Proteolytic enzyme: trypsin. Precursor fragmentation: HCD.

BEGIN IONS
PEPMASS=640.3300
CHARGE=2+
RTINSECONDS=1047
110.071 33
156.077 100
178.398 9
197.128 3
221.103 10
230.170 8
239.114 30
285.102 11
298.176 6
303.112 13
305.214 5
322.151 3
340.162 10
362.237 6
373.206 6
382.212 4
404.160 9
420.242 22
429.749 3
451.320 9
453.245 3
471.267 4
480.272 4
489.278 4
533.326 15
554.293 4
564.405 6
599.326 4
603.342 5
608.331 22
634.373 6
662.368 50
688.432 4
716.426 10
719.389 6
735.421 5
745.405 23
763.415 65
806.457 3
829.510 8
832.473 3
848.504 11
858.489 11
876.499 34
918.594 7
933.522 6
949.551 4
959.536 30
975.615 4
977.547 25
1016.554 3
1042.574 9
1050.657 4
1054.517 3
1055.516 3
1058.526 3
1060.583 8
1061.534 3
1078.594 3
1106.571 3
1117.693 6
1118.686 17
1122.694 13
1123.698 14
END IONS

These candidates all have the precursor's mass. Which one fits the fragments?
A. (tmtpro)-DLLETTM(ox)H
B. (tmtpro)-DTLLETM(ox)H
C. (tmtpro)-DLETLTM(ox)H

Candidate C. Matched b and y ions stand at 7 for A, 7 for B and 9 for C.

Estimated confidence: 99%
Ions assigned:
- 156.077: y1
- 763.415: b4
- 662.368: b3
- 876.499: b5
- 110.071: imm H
- 239.114: y2-CH4SO
- 959.536: b6-H2O
- 977.547: b6
- 745.405: b4-H2O
- 420.242: b1
- 608.331: precursor-CH4SO^2
- 533.326: b2
- 303.112: y2
- 285.102: y2-H2O
- 848.504: a5
- 858.489: b5-H2O
- 340.162: y3-CH4SO
- 404.160: y3
- 1060.583: b7-CH4SO
- 634.373: a3
- 735.421: a4
- 305.214: whole tag
- 949.551: a6
- 554.293: y5-CH4SO
- 453.245: y4-CH4SO
- 1106.571: b7-H2O